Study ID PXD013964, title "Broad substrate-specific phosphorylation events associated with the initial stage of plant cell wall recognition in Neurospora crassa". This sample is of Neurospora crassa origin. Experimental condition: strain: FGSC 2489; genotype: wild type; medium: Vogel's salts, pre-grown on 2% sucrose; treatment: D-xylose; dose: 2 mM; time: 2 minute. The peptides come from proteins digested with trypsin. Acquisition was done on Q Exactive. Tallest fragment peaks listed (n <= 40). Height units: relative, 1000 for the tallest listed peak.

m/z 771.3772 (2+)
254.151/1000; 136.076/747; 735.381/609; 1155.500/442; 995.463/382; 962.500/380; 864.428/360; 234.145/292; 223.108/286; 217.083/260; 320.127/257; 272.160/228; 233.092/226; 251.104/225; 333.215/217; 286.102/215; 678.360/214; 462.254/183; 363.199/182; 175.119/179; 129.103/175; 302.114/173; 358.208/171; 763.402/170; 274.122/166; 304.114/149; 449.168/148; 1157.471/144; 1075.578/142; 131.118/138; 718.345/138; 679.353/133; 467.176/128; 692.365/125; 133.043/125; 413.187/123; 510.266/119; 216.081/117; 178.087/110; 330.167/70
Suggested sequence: YSSEIAQAMVEVSK, 99%
Chemical formula: C66H108N16O24S; Calculated monoisotopic mass: 1540.7443 Da; Bonds covered: 8 of 13; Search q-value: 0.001; Neutral mass: 1540.740 Da; Cleavage: one end was not made by the enzyme
Peak assignments:
254.151/1000 "unassigned"; 136.076/747 "Imm-Y"; 735.381/609 "unassigned"; 1155.500/442 "unassigned"; 995.463/382 "unassigned"; 962.500/380 "y_9"; 864.428/360 "unassigned"; 234.145/292 "y_2"; 223.108/286 "a_2"; 217.083/260 "unassigned"; 320.127/257 "b_3-H2O"; 272.160/228 "unassigned"; 233.092/226 "b_2-H2O"; 251.104/225 "b_2"; 333.215/217 "y_3"; 286.102/215 "internal-SSE-H2O"; 678.360/214 "unassigned"; 462.254/183 "y_4"; 363.199/182 "unassigned"; 175.119/179 "unassigned"; 129.103/175 "y_1-H2O"; 302.114/173 "unassigned"; 358.208/171 "unassigned"; 763.402/170 "y_7"; 274.122/166 "unassigned"; 304.114/149 "internal-SSE"; 449.168/148 "b_4-H2O"; 1157.471/144 "unassigned"; 1075.578/142 "y_10"; 131.118/138 "unassigned"; 718.345/138 "unassigned"; 679.353/133 "unassigned"; 467.176/128 "b_4"; 692.365/125 "y_6"; 133.043/125 "unassigned"; 413.187/123 "unassigned"; 510.266/119 "unassigned"; 216.081/117 "unassigned"; 178.087/110 "unassigned"; 330.167/70 "internal-SEI"